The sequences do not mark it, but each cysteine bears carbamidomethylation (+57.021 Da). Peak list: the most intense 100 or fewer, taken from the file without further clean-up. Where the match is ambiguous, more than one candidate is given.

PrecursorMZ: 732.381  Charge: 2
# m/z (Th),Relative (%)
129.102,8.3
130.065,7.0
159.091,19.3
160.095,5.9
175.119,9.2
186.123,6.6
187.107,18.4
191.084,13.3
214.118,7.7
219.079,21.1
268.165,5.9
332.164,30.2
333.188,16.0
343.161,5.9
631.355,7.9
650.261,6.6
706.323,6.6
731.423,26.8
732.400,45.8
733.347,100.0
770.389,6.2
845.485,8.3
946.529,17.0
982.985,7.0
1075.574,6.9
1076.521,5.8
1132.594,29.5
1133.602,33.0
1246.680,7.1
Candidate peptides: {"M(ox)AIGETLTNLAASR": "weak, 40%", "M(ox)AIGETITNLAASR": "weak, 40%", "M(ox)AIGETLTNIAASR": "very weak, 15%"}
Measured neutral mass: 1462.747 Da
Identified fragments for the leading candidate:
175.12	y1
191.08	a2
219.08	b2
268.17	b3-64
332.16	b3
333.19	y3
631.36	y6
845.49	y8
946.53	y9
1075.57	y10
1132.59	y11
1133.60	y11 M+1

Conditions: Recorded for this sample: material: biological traces on historical clothing; extract: SDS-PAGE single band, trypsin digest. The sample was digested using trypsin. Spectra from Orbitrap Astral.